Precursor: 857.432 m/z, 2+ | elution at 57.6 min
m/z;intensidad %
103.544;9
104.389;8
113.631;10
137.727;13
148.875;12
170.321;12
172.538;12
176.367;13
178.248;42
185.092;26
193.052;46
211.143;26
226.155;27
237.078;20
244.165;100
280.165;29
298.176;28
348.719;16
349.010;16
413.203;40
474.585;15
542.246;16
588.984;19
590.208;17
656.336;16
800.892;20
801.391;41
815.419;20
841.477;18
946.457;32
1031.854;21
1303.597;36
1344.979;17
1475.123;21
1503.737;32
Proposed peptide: LPSIDEIMDEVDLPK
Estimated confidence: 99%
Modifications: none; Chemical formula: C75H124N16O27S; Intensity explained: 48%; Cleavages seen: 7 of 14; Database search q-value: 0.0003; Precursor neutral mass: 1712.849 Da
Ion assignments: 211.143 [b2]; 226.155 [y2-18]; 244.165 [y2]; 280.165 [b3-18]; 298.176 [b3]; 413.203 [internal PSID]; 542.246 [internal PSIDE]; 800.892 [y14(2+)]; 815.419 [y7]; 946.457 [y8]; 1303.597 [y11]; 1503.737 [y13]

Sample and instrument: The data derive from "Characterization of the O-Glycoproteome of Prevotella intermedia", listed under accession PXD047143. Species sampled: Prevotella intermedia ATCC 25611 = DSM 20706. Sample details: strain: ATCC 25611. Enzyme: trypsin. The instrument used was Orbitrap Fusion Lumos.